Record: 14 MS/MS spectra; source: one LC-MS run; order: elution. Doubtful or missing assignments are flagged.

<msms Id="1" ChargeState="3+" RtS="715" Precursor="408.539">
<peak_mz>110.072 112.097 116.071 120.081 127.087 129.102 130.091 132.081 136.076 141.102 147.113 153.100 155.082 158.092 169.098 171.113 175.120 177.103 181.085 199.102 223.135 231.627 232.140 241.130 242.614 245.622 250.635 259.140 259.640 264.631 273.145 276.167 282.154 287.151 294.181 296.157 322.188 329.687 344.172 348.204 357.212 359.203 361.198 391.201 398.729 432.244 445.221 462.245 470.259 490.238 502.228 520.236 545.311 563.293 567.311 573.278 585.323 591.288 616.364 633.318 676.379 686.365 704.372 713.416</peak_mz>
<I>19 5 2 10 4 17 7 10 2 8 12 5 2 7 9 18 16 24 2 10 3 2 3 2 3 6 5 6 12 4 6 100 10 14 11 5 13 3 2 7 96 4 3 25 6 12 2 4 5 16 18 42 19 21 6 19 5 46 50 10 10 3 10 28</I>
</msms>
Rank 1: [Carbamidomethyl]-FRETLEDTR
Certainty: more likely than not
Close rivals: none
Identified fragments:
- 175.120: y1
- 276.167: y2
- 520.236: y4
- 633.318: y5
- 361.198: b2
- 490.238: b3
- 245.622: b3^2
- 591.288: b4
- 704.372: b5
- 158.092: y1-17
- 259.140: y2-17
- 502.228: y4-18
- 344.172: b2-17
- 573.278: b4-18
- 686.365: b5-18
- 177.103: a1
- 462.245: a3
- 563.293: a4
- 676.379: a5
- 120.081: Imm-F

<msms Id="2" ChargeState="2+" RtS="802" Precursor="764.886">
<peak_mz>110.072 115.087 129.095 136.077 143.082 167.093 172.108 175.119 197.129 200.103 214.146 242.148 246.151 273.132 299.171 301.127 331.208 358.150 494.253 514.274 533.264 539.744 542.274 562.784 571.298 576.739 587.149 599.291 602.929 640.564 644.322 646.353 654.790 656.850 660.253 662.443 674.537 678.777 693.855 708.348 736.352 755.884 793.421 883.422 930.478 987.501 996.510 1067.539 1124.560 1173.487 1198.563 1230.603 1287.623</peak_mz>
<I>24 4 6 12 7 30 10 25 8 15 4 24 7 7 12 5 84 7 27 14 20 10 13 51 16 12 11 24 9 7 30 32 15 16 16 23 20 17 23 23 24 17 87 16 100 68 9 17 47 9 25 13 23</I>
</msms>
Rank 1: not identified

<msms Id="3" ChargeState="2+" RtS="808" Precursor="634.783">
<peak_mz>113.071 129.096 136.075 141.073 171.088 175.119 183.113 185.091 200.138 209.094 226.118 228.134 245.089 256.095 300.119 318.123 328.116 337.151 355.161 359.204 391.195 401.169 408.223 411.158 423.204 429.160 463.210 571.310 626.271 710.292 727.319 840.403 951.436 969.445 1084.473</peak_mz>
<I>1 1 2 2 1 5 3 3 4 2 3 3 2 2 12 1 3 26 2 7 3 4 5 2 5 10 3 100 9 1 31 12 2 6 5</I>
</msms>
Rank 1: [Delta:H(2)C(2)]-TGDEITYQC[Carbamidomethyl]R
Certainty: highly likely
Close rivals: none
Mods: an acetaldehyde adduct on the N-terminus and carbamidomethylation on C9
Identified fragments:
- 175.119: y1
- 463.210: y3
- 626.271: y4
- 727.319: y5
- 840.403: y6
- 969.445: y7
- 1084.473: y8
- 185.091: b2
- 300.119: b3
- 429.160: b4
- 318.123: y2-17
- 710.292: y5-17
- 355.161: y5-18^2
- 951.436: y7-18
- 401.169: a4
- 136.075: Imm-Y

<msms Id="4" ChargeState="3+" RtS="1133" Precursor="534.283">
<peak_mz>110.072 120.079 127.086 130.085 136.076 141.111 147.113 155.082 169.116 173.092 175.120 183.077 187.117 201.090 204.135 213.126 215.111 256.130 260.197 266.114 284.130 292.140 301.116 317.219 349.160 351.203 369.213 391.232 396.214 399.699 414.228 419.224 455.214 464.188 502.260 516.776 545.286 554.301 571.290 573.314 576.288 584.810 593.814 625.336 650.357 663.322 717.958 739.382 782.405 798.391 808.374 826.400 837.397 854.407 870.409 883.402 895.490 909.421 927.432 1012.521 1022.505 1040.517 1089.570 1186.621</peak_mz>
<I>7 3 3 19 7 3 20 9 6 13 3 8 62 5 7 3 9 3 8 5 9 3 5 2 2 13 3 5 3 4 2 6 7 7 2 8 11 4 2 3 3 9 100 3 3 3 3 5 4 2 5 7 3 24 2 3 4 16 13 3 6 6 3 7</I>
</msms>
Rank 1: unassigned

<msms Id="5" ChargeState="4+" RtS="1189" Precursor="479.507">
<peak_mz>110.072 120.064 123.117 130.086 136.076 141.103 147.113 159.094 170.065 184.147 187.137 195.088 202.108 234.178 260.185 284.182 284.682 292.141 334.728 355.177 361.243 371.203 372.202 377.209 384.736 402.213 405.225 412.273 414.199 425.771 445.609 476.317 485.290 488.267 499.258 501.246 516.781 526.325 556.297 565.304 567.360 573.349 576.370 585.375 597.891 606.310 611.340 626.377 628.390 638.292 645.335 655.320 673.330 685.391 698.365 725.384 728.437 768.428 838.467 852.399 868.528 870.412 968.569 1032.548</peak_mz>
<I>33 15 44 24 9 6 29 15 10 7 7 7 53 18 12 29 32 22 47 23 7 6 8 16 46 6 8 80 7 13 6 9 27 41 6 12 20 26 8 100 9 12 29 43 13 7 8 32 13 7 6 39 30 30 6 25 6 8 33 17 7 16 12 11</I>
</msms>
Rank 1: [Carbamidomethyl]-WKEATIPGHLNSYTIK
Certainty: about even
Close rivals: WK[Carbamidomethyl]EATIPGHLNSYTIK (less likely)
These differ only in where the modification sits.
Identified fragments (best match):
- 147.113: y1
- 361.243: y3
- 611.340: y5
- 725.384: y6
- 838.467: y7
- 488.267: y8^2
- 1032.548: y9
- 516.781: y9^2
- 565.304: y10^2
- 377.209: y10^3
- 372.202: b2
- 501.246: b3
- 673.330: b5
- 130.086: y1-17
- 556.297: y10-18^2
- 355.177: b2-17
- 655.320: b5-18
- 645.335: a5
- 292.141: PGH internal
- 405.225: IPGH internal
- 110.072: Imm-H
- 136.076: Imm-Y
- 159.094: Imm-W

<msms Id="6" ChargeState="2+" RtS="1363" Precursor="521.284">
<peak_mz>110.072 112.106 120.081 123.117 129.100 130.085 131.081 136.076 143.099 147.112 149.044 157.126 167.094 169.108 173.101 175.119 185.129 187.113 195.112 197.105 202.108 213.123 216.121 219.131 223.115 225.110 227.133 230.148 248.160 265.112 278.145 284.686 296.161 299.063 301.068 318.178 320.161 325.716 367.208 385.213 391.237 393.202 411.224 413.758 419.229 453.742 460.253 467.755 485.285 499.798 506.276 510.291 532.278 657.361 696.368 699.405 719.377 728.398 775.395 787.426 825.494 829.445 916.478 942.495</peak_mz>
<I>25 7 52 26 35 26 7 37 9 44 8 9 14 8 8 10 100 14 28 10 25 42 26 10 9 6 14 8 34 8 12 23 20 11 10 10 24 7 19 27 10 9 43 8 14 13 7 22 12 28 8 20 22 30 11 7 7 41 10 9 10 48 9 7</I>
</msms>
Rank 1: [Delta:H(2)C(2)]-VSTAFVYTK
Certainty: highly likely
Close rivals: none
Mods: an acetaldehyde adduct on the N-terminus
Identified fragments:
- 147.112: y1
- 248.160: y2
- 411.224: y3
- 510.291: y4
- 657.361: y5
- 728.398: y6
- 829.445: y7
- 916.478: y8
- 213.123: b2
- 385.213: b4
- 532.278: b5
- 130.085: y1-17
- 230.148: y2-18
- 195.112: b2-18
- 296.161: b3-18
- 185.129: a2
- 320.161: TAF internal
- 419.229: TAFV internal
- 120.081: Imm-F
- 136.076: Imm-Y

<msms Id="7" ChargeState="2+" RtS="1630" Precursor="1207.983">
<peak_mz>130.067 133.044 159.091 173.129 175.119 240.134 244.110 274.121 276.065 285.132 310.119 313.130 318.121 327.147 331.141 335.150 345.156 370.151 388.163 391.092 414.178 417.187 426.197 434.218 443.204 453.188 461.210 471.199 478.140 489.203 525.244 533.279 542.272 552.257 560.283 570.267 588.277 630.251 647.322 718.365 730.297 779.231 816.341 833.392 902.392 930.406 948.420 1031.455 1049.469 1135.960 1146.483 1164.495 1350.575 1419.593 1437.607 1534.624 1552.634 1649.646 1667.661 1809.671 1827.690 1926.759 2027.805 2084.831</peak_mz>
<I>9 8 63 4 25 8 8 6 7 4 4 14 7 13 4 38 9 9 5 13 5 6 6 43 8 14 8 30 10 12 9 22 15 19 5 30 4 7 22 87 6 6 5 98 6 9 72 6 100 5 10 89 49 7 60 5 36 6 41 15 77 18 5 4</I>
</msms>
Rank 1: GSWGTVC[Carbamidomethyl]DDSWDTS[Formyl]DANVVC[Carbamidomethyl]R
Certainty: highly likely
Close rivals: none
Mods: carbamidomethylation on C7, formylation on S14 and carbamidomethylation on C20
Identified fragments:
- 175.119: y1
- 335.150: y2
- 434.218: y3
- 718.365: y6
- 833.392: y7
- 948.420: y8
- 1049.469: y9
- 1164.495: y10
- 1350.575: y11
- 1437.607: y12
- 1552.634: y13
- 1667.661: y14
- 1827.690: y15
- 1926.759: y16
- 2027.805: y17
- 2084.831: y18
- 1135.960: y19^2
- 331.141: b3
- 388.163: b4
- 588.277: b6
- 318.121: y2-17
- 417.187: y3-17
- 930.406: y8-18
- 1031.455: y9-18
- 1146.483: y10-18
- 1419.593: y12-18
- 1534.624: y13-18
- 1649.646: y14-18
- 1809.671: y15-18
- 313.130: b3-18
- 370.151: b4-18
- 471.199: b5-18
- 570.267: b6-18
- 730.297: b7-18
- 560.283: a6
- 244.110: WG internal
- 274.121: SW internal
- 276.065: C[Carbamidomethyl]D internal
- 327.147: WGT-18 internal
- 345.156: WGT internal
- 391.092: C[Carbamidomethyl]DD internal
- 133.044: Imm-C(cam)
- 159.091: Imm-W

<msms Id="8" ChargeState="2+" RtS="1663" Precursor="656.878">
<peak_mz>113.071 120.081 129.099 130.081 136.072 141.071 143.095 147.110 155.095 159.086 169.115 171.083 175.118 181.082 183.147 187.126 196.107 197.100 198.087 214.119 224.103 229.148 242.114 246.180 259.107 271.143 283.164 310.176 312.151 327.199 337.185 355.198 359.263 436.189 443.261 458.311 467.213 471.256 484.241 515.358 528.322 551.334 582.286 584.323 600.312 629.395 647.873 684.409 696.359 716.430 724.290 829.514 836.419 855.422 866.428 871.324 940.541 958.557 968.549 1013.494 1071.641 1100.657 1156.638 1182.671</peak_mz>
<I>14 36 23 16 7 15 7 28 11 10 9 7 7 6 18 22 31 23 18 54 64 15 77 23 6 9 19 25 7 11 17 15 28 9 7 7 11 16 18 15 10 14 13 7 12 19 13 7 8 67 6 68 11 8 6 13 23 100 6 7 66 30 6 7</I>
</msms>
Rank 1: [Delta:H(2)C(2)]-NTLELSNGVIVK
Certainty: highly likely
Close rivals: none
Mods: an acetaldehyde adduct on the N-terminus
Identified fragments:
- 147.110: y1
- 246.180: y2
- 359.263: y3
- 515.358: y5
- 629.395: y6
- 716.430: y7
- 829.514: y8
- 958.557: y9
- 1071.641: y10
- 242.114: b2
- 355.198: b3
- 484.241: b4
- 855.422: b8
- 940.541: y9-18
- 224.103: b2-18
- 337.185: b3-18
- 467.213: b4-17
- 113.071: a1
- 214.119: a2
- 327.199: a3
- 647.873: prec-18^2
- 271.143: NGV internal

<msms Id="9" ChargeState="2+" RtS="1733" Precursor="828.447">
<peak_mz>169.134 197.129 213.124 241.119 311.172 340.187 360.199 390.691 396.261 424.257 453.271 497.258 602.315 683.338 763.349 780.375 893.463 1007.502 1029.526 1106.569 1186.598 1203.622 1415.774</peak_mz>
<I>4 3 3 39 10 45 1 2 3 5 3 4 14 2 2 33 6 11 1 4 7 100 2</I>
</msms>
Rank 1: [Delta:H(2)C(2)]-VDVIPVNLPGEHGQR
Certainty: highly likely
Close rivals: none
Mods: an acetaldehyde adduct on the N-terminus
Identified fragments:
- 360.199: y3
- 497.258: y4
- 780.375: y7
- 390.691: y7^2
- 893.463: y8
- 1007.502: y9
- 1106.569: y10
- 1203.622: y11
- 602.315: y11^2
- 1415.774: y13
- 241.119: b2
- 340.187: b3
- 453.271: b4
- 763.349: y7-17
- 1186.598: y11-17
- 213.124: a2
- 169.134: PV-28 internal
- 197.129: PV internal
- 311.172: PVN internal
- 424.257: IPVN internal

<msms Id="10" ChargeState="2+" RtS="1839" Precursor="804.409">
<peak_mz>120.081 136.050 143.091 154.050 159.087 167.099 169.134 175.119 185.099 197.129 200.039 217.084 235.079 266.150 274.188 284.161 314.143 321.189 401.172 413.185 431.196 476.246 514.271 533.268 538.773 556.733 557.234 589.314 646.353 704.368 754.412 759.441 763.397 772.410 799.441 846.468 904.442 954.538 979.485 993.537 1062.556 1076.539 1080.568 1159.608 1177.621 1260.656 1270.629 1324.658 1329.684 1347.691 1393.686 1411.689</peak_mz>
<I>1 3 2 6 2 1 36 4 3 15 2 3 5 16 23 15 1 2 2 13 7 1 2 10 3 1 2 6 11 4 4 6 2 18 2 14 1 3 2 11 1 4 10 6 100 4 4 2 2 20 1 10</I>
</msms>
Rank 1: [Delta:H(2)C(2)]-AVSM[Oxidation]PSFSILGSDVR
Certainty: more likely than not
Close rivals: none
Identified fragments:
- 175.119: y1
- 274.188: y2
- 476.246: y4
- 533.268: y5
- 646.353: y6
- 759.441: y7
- 846.468: y8
- 993.537: y9
- 1080.568: y10
- 1177.621: y11
- 589.314: y11^2
- 1324.658: y12
- 1411.689: y13
- 197.129: b2
- 284.161: b3
- 431.196: b4
- 1062.556: y10-18
- 1159.608: y11-18
- 1260.656: y12-64
- 1347.691: y13-64
- 1393.686: y13-18
- 266.150: b3-18
- 413.185: b4-18
- 1270.629: b13-64
- 169.134: a2
- 772.410: prec-64^2
- 120.081: Imm-F

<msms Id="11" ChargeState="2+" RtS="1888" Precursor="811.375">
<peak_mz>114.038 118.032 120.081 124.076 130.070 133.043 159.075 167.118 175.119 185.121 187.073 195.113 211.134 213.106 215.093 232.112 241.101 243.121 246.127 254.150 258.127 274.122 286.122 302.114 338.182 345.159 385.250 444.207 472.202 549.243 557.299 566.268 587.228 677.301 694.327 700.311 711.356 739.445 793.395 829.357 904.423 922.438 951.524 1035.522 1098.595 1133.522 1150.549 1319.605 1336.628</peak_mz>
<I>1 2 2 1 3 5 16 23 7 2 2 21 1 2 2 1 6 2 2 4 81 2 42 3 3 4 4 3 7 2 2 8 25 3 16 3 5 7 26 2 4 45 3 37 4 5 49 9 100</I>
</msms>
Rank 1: [Delta:H(2)C(2)]-C[Carbamidomethyl]VWDIEVQNNYR
Certainty: highly likely
Close rivals: none
Mods: an acetaldehyde adduct on the N-terminus and carbamidomethylation on C1
Identified fragments:
- 175.119: y1
- 338.182: y2
- 566.268: y4
- 694.327: y5
- 793.395: y6
- 922.438: y7
- 1035.522: y8
- 1150.549: y9
- 1336.628: y10
- 286.122: b2
- 472.202: b3
- 587.228: b4
- 700.311: b5
- 829.357: b6
- 549.243: y4-17
- 677.301: y5-17
- 904.423: y7-18
- 1133.522: y9-17
- 1319.605: y10-17
- 258.127: a2
- 444.207: a3
- 302.114: WD internal
- 133.043: Imm-C(cam)

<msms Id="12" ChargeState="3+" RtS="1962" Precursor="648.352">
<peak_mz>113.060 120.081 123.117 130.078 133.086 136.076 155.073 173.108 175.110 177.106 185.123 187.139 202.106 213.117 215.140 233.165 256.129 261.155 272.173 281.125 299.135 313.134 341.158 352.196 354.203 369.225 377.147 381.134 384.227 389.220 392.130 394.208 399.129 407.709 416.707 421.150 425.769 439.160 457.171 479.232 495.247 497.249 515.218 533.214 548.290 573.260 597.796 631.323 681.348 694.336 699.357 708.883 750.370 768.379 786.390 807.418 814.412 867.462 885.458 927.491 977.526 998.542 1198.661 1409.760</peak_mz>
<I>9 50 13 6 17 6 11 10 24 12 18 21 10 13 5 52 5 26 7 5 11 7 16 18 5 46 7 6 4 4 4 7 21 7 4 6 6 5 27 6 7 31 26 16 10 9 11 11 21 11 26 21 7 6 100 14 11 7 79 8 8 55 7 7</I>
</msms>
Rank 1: FLATTPNSLLVSW[Oxidation]QPPR
Certainty: more likely than not
Close rivals: none
Identified fragments:
- 272.173: y2
- 369.225: y3
- 699.357: y5
- 786.390: y6
- 885.458: y7
- 998.542: y8
- 1198.661: y10
- 1409.760: y12
- 352.196: y3-17
- 768.379: y6-18
- 814.412: b8-18
- 927.491: b9-18
- 233.165: a2
- 281.125: PNS-18 internal
- 299.135: PNS internal
- 120.081: Imm-F

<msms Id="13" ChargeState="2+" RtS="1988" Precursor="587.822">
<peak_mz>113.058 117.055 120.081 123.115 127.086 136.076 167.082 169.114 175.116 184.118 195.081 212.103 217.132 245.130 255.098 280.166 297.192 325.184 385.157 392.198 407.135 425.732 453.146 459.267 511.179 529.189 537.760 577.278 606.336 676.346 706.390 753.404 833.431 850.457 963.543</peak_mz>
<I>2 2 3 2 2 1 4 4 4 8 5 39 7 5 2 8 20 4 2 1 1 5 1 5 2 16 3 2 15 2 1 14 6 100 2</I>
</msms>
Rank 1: [Delta:H(2)C(2)]-QGIPFFGQVR
Certainty: highly likely
Close rivals: none
Mods: an acetaldehyde adduct on the N-terminus
Identified fragments:
- 175.116: y1
- 459.267: y4
- 606.336: y5
- 753.404: y6
- 850.457: y7
- 425.732: y7^2
- 963.543: y8
- 212.103: b2
- 325.184: b3
- 833.431: y7-17
- 127.086: a1
- 297.192: a3
- 217.132: PF-28 internal
- 245.130: PF internal
- 392.198: PFF internal
- 577.278: PFFGQ internal
- 676.346: PFFGQV internal
- 120.081: Imm-F

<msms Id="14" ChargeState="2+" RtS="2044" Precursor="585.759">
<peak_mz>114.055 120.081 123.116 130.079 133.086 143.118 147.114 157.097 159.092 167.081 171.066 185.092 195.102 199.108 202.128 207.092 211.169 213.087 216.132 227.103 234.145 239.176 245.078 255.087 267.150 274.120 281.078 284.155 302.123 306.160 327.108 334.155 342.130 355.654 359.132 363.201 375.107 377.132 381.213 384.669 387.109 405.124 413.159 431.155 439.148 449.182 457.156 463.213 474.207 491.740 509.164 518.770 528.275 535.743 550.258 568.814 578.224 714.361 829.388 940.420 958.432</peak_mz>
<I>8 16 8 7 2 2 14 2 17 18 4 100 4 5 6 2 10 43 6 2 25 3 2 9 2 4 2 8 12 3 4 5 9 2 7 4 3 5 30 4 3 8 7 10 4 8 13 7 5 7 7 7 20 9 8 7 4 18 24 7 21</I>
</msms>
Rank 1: [Delta:H(2)C(2)]-DAEDWFFSK
Certainty: highly likely
Close rivals: none
Mods: an acetaldehyde adduct on the N-terminus
Identified fragments:
- 147.114: y1
- 234.145: y2
- 381.213: y3
- 714.361: y5
- 829.388: y6
- 958.432: y7
- 213.087: b2
- 342.130: b3
- 457.156: b4
- 216.132: y2-18
- 363.201: y3-18
- 940.420: y7-18
- 439.148: b4-18
- 114.055: a1
- 185.092: a2
- 245.078: ED internal
- 306.160: WF-28 internal
- 334.155: WF internal
- 431.155: EDW internal
- 449.182: DWF internal
- 578.224: EDWF internal
- 120.081: Imm-F
- 159.092: Imm-W

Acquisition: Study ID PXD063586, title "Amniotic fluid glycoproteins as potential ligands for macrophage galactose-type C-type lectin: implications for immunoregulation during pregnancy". Sample: Homo sapiens. Recorded for this sample: material: amniotic fluid. Protease for the digest: trypsin. What were the spectra measured on? Orbitrap Exploris 480.